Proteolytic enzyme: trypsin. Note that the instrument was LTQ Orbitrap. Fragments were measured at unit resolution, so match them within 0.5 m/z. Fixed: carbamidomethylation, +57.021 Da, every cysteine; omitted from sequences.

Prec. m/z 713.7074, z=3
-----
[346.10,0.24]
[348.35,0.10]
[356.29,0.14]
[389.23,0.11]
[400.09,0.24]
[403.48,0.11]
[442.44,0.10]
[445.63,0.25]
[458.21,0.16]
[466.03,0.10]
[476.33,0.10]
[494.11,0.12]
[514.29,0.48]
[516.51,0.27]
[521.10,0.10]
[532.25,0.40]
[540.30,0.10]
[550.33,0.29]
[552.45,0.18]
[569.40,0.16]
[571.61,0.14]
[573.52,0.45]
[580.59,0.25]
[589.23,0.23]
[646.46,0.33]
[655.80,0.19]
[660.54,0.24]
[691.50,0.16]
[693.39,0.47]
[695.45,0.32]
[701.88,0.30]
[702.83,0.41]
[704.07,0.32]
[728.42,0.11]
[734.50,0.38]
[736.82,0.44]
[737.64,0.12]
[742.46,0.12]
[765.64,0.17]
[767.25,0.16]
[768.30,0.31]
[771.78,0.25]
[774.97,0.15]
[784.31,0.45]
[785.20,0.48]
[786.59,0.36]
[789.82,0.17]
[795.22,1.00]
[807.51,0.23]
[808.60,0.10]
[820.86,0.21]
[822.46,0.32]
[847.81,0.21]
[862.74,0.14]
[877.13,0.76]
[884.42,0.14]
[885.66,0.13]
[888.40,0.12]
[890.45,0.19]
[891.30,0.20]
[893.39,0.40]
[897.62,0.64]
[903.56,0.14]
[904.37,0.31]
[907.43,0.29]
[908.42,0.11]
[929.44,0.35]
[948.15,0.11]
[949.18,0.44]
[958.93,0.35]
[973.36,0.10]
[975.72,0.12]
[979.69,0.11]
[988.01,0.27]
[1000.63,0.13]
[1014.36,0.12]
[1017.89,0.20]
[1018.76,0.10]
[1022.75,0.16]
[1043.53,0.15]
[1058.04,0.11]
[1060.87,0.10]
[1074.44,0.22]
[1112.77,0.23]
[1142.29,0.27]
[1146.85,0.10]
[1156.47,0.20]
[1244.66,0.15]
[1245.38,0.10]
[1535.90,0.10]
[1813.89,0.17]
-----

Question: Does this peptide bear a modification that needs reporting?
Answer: No, nothing to report.

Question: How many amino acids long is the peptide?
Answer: Peptide length = 23 residues.

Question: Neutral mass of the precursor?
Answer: With 1.00728 as the proton mass, (m/z − 1.00728) × 3 = 2138.100 Da.

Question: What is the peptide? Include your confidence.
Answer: EVASYGVAAVAAAATAYGAVQAK
ID confidence: confident, 99%
Runners-up: -

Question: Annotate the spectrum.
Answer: {"y5": 516.51, "y6": 573.52, "y7": 736.82, "y8": 807.51, "y10": 979.69, "y14++": 646.46, "y17++": 767.25, "y19++": 877.13, "b5": 550.33, "b16++": 702.83, "b17++": 784.31, "b20++": 897.62, "b11-H2O": 1000.63, "y7 isotope": 737.64, "y8 isotope": 808.60}

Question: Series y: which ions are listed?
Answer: y5, y6, y7, y8, y10, y14, y17 and y19.

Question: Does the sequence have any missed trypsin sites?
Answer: No missed sites.

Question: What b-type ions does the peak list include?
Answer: b5, b16, b17 and b20.